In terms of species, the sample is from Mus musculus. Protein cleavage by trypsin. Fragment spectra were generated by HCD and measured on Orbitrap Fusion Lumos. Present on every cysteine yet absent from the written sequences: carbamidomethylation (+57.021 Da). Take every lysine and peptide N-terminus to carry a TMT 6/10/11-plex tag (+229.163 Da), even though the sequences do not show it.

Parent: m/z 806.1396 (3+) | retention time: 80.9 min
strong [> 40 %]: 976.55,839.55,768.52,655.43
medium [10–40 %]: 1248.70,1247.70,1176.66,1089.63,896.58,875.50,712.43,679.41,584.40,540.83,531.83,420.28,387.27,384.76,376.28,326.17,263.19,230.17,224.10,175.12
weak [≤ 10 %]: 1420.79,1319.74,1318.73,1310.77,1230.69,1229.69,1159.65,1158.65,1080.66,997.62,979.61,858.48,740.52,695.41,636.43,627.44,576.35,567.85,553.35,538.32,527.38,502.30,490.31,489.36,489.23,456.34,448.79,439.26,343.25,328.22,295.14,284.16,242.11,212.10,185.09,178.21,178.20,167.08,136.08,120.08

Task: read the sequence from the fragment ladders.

For the precursor at m/z 806.1396 in charge state 3+, the neutral mass is 2415.397 Da.

Starting from water plus a proton (19.018), the y series reads from the C-terminus:
y1 175.12: +156.10 = R
y3 387.27: +212.15 = a gap consistent with L/I + V
y4 502.30: +115.03 = D
y6 712.43: +210.13 = a gap consistent with L/I + P
y7 875.50: +163.07 = Y
y8 976.55: +101.05 = T
y9 1089.63: +113.08 = L/I
y10 1176.66: +87.03 = S
y11 1247.70: +71.04 = A
y12 1318.73: +71.03 = A
What remains between the final y ion and the whole peptide (MH+)? 1097.67 = a stretch that the mass alone does not identify

b ladder, read from the N-terminal end, beginning with a proton (1.007):
b1 343.25: +342.24 = L/I with the terminal +229.16
b2 456.34: +113.09 = L/I
b3 527.38: +71.04 = A
b4 584.40: +57.02 = G
b5 655.43: +71.03 = A
b6 768.52: +113.09 = L/I
b7 839.55: +71.03 = A
b8 896.58: +57.03 = G
b9 997.62: +101.04 = T

Across the two ladders, b 997.62 to the complement of y 1318.73: 101.06 = T

Result: LLAGALAGTTAASLTY(210.13 Da)D(212.15 Da)R, incomplete where a mass is shown. L stands for leucine or isoleucine, which have the same mass.

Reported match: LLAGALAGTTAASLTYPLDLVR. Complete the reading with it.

210.13: PL, 210.137 by calculation
212.15: LV, 212.152 by calculation
Its calculated mass is 2415.394 Da, and the precursor gives 2415.397.

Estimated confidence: 99%
Fragment ions: 655.43 b5, 768.52 b6, 976.55 y8, 839.55 b7, 712.43 y6, 875.50 y7, 387.27 y3, 1176.66 y10, 896.58 b8, 1248.70 y11 isotope, 584.40 b4, 1247.70 y11, 1089.63 y9, 175.12 y1, 230.17 cleaved tag, 326.17 internal PLD, 456.34 b2, 527.38 b3, 1319.74 y12 isotope, 997.62 b9, 627.44 a5, 343.25 b1, 439.26 internal PLDL, 695.41 y6-NH3, 979.61 b9-H2O, 1318.73 y12, 1230.69 y11-H2O isotope, 538.32 internal PLDLV, 1159.65 y10-H2O isotope, 740.52 a6, 136.08 Imm-Y, 502.30 y4, 489.23 internal YPLD, 1158.65 y10-H2O, 1229.69 y11-H2O, 858.48 y7-NH3, 1080.66 b10-H2O